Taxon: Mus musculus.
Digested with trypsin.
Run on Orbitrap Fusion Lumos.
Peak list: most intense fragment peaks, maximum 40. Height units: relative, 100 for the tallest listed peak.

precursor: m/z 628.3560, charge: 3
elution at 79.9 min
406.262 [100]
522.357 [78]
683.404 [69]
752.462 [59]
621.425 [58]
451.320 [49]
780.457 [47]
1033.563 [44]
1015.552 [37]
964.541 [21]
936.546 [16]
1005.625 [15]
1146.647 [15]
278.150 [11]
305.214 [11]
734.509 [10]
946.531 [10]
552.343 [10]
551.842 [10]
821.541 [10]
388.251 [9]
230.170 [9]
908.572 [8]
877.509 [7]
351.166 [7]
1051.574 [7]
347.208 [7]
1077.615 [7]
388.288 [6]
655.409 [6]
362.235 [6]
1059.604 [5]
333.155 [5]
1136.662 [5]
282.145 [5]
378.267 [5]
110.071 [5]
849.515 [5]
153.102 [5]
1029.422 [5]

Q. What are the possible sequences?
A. {"(tmtpro)-TPPT(ph)PPSSIVAK(tmtpro)": "near certain"}

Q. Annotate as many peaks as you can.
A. 282.145 -> internal PPS, 305.214 -> whole tag, 378.267 -> a1, 406.262 -> b1, 451.320 -> y1, 522.357 -> y2, 551.842 -> y8^2, 552.343 -> y8^2 isotope, 621.425 -> y3, 683.404 -> b4-98, 734.509 -> y4, 780.457 -> b5-98, 821.541 -> y5, 877.509 -> b6-98, 908.572 -> y6, 964.541 -> b7-98, 1005.625 -> y7, 1051.574 -> b8-98

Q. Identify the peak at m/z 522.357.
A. m/z 522.357 corresponds to y2, i.e. the last 2 residues (AK), charge 1+.